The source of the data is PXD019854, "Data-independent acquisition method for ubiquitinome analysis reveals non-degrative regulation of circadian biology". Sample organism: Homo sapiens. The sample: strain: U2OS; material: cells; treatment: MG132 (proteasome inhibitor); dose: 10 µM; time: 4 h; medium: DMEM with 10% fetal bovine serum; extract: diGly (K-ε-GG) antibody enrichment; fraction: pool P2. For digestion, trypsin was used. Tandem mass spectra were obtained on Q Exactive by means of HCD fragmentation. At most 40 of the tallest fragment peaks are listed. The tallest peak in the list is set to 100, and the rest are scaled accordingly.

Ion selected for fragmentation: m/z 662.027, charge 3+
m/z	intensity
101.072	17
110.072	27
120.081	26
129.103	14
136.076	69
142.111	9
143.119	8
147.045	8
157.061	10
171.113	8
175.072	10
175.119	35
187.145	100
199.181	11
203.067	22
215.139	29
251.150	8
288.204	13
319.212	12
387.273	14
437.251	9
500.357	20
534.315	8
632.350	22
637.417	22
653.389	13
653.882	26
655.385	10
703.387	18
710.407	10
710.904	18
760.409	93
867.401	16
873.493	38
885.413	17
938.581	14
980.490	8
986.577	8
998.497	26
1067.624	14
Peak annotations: 760.409: y6; 873.493: y7; 175.119: y1; 110.072: imm. H; 120.081: imm. F; 998.497: b8; 632.350: y4; 703.387: y5; 101.072: imm. Q; 885.413: b7; 867.401: b7-18; 437.251: y7^2+; 980.490: b8-18; 986.577: y8
Leading candidate: EQHIETFLILGASQK(gg)R (0.90)
Modifications: a diglycine remnant of ubiquitin on K15
Chemical formula: C87H142N26O27
Calculated mass: 1983.0538 Da
Matched intensity: 42%
Cleavages seen: 7 of 15
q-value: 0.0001
Species: Homo sapiens